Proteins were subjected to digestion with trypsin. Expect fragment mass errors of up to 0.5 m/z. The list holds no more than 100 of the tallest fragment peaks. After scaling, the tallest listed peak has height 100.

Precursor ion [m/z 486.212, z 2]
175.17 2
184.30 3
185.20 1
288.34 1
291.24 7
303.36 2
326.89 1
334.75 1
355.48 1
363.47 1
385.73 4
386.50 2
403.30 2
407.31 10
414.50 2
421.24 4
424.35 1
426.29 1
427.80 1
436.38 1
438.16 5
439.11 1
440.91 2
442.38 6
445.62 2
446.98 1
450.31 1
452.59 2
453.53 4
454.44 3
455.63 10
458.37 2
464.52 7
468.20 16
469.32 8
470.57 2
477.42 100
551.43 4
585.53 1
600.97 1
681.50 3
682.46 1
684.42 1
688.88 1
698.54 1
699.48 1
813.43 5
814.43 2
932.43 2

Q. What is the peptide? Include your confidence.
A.
1. GTDM(ox)LM(ox)SGK 95%

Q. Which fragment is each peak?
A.
291.24	y3
407.31	y7(2+)
438.16	y4
439.11	y4 isotope
477.42	p-H2O(2+)
551.43	y5
813.43	y7
814.43	y7 isotope

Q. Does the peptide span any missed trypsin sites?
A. No, none.

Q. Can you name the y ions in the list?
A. y3, y4, y5 and y7.

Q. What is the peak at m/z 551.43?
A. What appears at m/z 551.43 is y5, namely the last 5 residues (LMSGK), charge 1+.